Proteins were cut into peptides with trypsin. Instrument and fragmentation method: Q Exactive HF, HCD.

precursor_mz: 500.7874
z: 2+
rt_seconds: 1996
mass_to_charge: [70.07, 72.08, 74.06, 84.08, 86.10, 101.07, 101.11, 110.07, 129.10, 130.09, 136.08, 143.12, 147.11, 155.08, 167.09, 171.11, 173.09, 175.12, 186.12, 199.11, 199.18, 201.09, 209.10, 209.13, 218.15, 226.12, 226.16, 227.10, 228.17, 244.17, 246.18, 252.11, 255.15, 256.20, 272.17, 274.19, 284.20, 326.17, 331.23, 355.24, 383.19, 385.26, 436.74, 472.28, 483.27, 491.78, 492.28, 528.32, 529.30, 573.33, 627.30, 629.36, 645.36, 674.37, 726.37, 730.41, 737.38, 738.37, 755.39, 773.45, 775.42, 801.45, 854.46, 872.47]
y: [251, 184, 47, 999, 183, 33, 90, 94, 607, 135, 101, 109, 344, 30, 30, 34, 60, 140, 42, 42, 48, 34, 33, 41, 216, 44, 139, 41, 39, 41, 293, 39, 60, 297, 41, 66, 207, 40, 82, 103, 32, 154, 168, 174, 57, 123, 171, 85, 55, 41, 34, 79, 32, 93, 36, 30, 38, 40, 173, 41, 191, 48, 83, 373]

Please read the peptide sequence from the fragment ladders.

For the precursor at m/z 500.7874 in charge state 2+, the neutral mass is 999.560 Da.

Starting from water plus a proton (19.018), the y series reads from the C-terminus:
y1 147.11: +128.09 = K
y2 246.18: +99.07 = V
y4 472.28: +226.10 = a gap, perhaps E + P
y5 573.33: +101.05 = T
y6 674.37: +101.04 = T
y7 775.42: +101.05 = T
y8 872.47: +97.05 = P
The last y ion falls 128.10 short of MH+, which corresponds to K

The b ladder begins at 1.007 (a proton) and is read from the N-terminus:
b2 226.16: +225.15 = a gap, perhaps K + P
b ion 529.30: +303.14 = a gap, perhaps M(+15.99) + R
b ion 755.39: +226.09 = a gap, perhaps E + P
b ion 854.46: +99.07 = V
What is left from the last b ion to MH+ less water: 128.10 = K

Combined: KPTTT<gap 226.09>VK. These steps give only the mass of each gap.

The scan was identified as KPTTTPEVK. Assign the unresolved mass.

226.09 Da is PE, whose residues add up to 226.095.
Calculated mass 999.560 Da; observed 999.560 Da.

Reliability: 99%
Ion assignments: K-NH3 immonium (84.08), y1-H2O (129.10), y8 (872.47), y1 (147.11), y2 (246.18), P immonium (70.07), y7 (775.42), V immonium (72.08), y4 (472.28), b7 (755.39), parent-NH3++ (492.28), y8++ (436.74), b2 (226.16), y1-NH3 (130.09), parent-H2O++ (491.78), y6 (674.37), a1 (101.11), b8 (854.46), b5 (529.30), T immonium (74.06), internal PT (199.11), b2-NH3 (209.13), internal PE (227.10), y5 (573.33), b7-NH3 (738.37), internal PEV (326.17), y2-H2O (228.17), b7-H2O (737.38), internal PT-CO (171.11), internal PTTTPE (627.30)